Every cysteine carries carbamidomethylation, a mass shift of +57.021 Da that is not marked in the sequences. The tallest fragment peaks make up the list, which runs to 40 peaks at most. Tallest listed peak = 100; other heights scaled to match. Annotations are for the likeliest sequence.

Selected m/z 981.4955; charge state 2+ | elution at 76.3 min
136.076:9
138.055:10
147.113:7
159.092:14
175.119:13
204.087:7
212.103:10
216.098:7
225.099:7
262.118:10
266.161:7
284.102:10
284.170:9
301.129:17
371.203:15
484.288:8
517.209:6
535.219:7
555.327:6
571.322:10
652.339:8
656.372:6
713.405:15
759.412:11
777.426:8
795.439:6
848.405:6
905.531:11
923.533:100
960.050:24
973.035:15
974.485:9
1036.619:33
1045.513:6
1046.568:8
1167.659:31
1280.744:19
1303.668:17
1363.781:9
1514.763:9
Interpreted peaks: [(147.113, "y1+"), (216.098, "internal NT"), (225.099, "internal SH"), (262.118, "internal FN"), (266.161, "y2-H2O+"), (284.170, "y2+"), (371.203, "y3+"), (484.288, "y4+"), (517.209, "b5-H2O+"), (535.219, "b5+"), (555.327, "y5+"), (656.372, "y6+"), (713.405, "y7+"), (905.531, "y9-H2O+"), (923.533, "y9+"), (1036.619, "y10+"), (1167.659, "y11+"), (1280.744, "y12+"), (1363.781, "y13-CH4SO+")]
Suggested sequence: GDFNTM[+15.9949]LMLPLGTALSHK
Reliability: 0.99
Mods: oxidation on M6
Chemical formula: C86H140N22O26S2
Bonds covered: 12 of 17
Protein match: Vitellogenin domain-containing protein (DPMN_192633, A0A9D4BFA6)
Residues whose order the peaks leave open: G1-T5, P10-L11

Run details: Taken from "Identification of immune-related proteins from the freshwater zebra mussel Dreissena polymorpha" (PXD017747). Source species: Dreissena polymorpha. Peptides were generated by digestion with trypsin. Mass spectrometer used: Q Exactive HF.